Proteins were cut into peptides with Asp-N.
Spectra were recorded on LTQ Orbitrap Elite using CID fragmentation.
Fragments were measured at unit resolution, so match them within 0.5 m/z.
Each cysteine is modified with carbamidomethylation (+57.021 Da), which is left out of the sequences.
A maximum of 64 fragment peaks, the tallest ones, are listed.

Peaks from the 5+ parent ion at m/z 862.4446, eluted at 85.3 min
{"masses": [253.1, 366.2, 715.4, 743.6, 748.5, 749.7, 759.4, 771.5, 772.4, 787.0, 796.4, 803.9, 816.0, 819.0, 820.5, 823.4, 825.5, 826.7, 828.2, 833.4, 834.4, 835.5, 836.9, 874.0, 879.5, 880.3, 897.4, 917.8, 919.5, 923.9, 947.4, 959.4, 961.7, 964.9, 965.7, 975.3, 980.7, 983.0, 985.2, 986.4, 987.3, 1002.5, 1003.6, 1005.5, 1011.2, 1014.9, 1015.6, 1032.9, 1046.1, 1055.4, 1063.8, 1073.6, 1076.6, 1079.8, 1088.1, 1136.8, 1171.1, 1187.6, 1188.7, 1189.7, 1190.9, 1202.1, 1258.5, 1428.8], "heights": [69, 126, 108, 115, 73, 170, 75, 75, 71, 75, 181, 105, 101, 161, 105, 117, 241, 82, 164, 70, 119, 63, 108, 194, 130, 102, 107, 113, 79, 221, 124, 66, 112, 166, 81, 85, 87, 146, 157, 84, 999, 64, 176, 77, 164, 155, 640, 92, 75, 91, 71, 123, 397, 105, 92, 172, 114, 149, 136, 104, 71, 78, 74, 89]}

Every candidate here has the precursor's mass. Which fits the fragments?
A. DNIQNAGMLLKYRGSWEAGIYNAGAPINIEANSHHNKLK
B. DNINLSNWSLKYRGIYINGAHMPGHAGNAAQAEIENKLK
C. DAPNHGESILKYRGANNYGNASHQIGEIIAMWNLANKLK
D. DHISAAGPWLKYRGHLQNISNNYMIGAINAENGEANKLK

Selected: D, DHISAAGPWLKYRGHLQNISNNYMIGAINAENGEANKLK. Compare the matched b and y ions: 6 for A, 8 for B, 10 for C and 22 for D.

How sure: very high, 99%
Peak assignments: b2 (253.1), b3 (366.2), b13^2+ (748.5), y7 (759.4), y15^2+ (771.5), b22^3+ (825.5), y25^3+ (919.5), y9 (1002.5), b27^3+ (1003.6), y19^2+ (1032.9), y10 (1073.6), b19^2+ (1079.8), b21-H2O^2+ (1171.1), y11 (1187.6), y11 iso1 (1188.7), y14 (1428.8)